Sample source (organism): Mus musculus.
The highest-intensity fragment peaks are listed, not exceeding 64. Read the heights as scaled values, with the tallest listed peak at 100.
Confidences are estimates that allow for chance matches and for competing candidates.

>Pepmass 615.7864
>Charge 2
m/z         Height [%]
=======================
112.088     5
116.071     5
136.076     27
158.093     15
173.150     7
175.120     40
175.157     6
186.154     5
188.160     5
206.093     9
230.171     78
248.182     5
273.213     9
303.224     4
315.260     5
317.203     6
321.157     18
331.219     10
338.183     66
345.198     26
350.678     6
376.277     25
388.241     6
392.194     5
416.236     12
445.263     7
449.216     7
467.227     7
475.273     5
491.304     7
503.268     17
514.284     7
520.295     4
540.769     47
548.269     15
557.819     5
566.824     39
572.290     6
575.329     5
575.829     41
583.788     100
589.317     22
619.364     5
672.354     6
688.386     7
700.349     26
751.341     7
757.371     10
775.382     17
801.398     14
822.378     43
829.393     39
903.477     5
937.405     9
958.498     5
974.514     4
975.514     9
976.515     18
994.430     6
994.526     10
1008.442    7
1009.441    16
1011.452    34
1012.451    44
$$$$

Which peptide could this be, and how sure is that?
(tmt)-N(deam)ASNM(ox)EYR
Estimated probability: 0.99
Not ruled out: n/a

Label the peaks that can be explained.
175.120 (y1); 338.183 (y2); 467.227 (y3); 345.198 (b1); 416.236 (b2); 503.268 (b3); 158.093 (y1-NH3); 321.157 (y2-NH3); 449.216 (y3-H2O); 751.341 (y6-CH4SO); 822.378 (y7-CH4SO); 700.349 (b5-CH4SO); 829.393 (b6-CH4SO); 317.203 (a1); 388.241 (a2); 475.273 (a3); 583.788 (precursor-CH4SO++); 112.088 (imm(R-NH3)); 136.076 (imm(Y)); 230.171 (cleaved tag)

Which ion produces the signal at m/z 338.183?
Peak m/z 338.183 -> y2: the last 2 residues (YR), charge 1+.

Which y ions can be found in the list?
y1, y2 and y3.

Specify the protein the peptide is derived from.
Neuroplastin (Nptn, P97300), residues 196 to 203.